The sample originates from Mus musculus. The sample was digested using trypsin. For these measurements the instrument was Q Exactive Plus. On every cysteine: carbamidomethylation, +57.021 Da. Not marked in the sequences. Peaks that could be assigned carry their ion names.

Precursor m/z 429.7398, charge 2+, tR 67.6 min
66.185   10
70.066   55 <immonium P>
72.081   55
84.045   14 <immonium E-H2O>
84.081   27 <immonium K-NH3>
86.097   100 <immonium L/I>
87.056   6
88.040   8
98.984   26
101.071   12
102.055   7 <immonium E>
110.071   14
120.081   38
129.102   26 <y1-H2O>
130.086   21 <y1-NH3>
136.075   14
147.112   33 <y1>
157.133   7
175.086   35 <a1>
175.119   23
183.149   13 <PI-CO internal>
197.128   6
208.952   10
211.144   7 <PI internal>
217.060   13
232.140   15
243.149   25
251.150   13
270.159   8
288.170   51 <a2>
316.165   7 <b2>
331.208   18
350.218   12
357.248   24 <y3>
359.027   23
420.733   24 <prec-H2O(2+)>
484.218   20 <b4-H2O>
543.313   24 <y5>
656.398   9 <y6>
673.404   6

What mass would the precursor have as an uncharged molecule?
That works out to 857.465 Da: (m/z − 1.00728) × 2.

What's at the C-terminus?
Lysine, K.

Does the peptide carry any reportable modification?
Yes, oxidation on W1.

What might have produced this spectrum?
{"W[Oxidation]LGEPIK": "strong"}

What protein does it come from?
Protein arginine N-methyltransferase 5 (Prmt5, Q8CIG8), residues 221 to 227.

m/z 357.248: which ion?
The signal at m/z 357.248 is annotated y3: the last 3 residues (PIK), charge 1+.

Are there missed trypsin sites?
None present.

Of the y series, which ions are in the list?
y1, y3, y5 and y6.